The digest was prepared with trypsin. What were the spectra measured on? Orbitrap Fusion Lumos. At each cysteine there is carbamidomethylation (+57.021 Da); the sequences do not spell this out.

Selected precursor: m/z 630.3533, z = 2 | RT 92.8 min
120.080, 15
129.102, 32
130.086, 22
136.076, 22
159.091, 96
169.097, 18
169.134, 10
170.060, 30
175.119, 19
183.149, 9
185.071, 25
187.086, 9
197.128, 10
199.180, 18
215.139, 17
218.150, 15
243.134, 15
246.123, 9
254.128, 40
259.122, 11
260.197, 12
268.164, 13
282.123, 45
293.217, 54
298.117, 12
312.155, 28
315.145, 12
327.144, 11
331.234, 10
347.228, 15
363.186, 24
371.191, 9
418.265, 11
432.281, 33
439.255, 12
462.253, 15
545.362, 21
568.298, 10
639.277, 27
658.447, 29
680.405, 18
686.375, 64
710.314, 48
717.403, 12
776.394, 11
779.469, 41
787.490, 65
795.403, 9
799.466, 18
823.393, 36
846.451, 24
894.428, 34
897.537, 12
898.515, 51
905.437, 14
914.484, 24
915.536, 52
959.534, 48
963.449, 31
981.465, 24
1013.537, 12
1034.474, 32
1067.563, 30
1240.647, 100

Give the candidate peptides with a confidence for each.
ASWQEIITLAK
Certainty: 0.99

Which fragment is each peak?
- y1-H2O, 129.102
- y1-NH3, 130.086
- imm(W), 159.091
- y2, 218.150
- b3-H2O, 327.144
- y3, 331.234
- internal-QEI, 371.191
- y4, 432.281
- y5, 545.362
- y6, 658.447
- y7, 787.490
- y8-H2O, 897.537
- y8-NH3, 898.515
- y8, 915.536

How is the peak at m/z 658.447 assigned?
m/z 658.447 = y6; the last 6 residues (IITLAK), charge 1+.

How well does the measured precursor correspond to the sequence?
The calculated value is m/z 630.3533, and the resulting error is -0.1 ppm.

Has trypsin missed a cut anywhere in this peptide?
Missed cleavages: none.

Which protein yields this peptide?
Aldehyde oxidase/xanthine dehydrogenase a/b hammerhead domain-containing protein (g.42834, A0A1B6ENJ0, Cuerna arida), residues 515 to 525 (not unique: other genes encoding it, 1).